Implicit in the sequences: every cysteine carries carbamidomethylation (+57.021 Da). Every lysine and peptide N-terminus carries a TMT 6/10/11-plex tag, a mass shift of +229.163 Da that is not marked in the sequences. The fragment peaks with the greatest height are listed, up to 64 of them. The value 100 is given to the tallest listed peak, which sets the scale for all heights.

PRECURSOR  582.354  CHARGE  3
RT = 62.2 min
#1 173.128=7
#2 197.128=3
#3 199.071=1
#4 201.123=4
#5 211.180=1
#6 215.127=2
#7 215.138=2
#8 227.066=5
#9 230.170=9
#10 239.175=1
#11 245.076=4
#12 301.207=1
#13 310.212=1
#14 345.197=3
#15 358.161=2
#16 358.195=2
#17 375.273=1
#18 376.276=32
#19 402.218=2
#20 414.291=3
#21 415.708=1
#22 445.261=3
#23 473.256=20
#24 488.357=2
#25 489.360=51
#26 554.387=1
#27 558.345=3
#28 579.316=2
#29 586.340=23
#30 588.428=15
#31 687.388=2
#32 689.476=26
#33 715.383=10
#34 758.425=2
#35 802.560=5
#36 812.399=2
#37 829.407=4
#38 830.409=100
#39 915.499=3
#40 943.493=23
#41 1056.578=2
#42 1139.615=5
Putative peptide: DGAIEDIITVLK (firm)
Elemental formula: C73[13C]8H139N15[15N]2O24 | Calculated monoisotopic mass: 1744.0388 Da | Cleavages seen: 11 of 11 | Measured neutral mass: 1744.040 Da
Peaks accounted for: y1 +K 376.276, y2 +L 489.360, y3 +V 588.428, y4 +T 689.476, y5 +I 802.560, b1 +D 345.197, b2 +G 402.218, b3 +A 473.256, b4 +I 586.340, b5 +E 715.383, b6 +D 830.409, b7 +I 943.493, b8 +I 1056.578, b6-H2O 812.399, b9-H2O 1139.615, a3 445.261, a4 558.345, a5 687.388, a7 915.499, internal TV-CO 173.128, internal IT-H2O 197.128, internal TV 201.123, internal IT 215.138, internal ED-H2O 227.066, internal ED 245.076, internal IED 358.161, cleaved tag 230.170

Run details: Taxonomy: Rattus norvegicus. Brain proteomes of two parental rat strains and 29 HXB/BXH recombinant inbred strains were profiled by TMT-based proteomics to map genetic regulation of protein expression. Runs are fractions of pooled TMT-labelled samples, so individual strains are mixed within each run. Conditions of this sample: material: whole brain. Protein digestion was performed with trypsin. For these measurements the instrument was Orbitrap Fusion and fragmentation was done by HCD.